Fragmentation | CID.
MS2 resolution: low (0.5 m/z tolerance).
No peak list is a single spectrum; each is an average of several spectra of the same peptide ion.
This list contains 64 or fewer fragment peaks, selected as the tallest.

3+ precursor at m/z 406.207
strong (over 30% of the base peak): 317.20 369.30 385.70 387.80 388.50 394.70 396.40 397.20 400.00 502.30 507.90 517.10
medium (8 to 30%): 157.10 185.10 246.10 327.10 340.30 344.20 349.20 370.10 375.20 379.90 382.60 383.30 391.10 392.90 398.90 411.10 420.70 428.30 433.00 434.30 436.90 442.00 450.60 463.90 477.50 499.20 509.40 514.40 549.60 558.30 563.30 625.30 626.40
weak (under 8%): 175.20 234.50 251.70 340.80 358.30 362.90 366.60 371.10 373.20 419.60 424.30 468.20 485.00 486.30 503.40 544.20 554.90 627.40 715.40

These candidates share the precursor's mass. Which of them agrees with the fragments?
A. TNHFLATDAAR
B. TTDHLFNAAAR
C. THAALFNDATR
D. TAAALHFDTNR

The answer is B, TTDHLFNAAAR. Matched b and y fragment ions: 8 for A, 12 for B, 2 for C and 5 for D.

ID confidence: high, 99%
Fragment assignments: {"y1-18": 157.10, "b2-18": 185.10, "y2": 246.10, "y5^2": 251.70, "y3": 317.20, "b6^2": 358.30, "y4": 388.50, "y8^2 or b8^2": 450.60, "b9^2": 486.30, "y5": 502.30, "y5 iso1": 503.40, "y9^2": 507.90, "y10^2": 558.30, "b6": 715.40}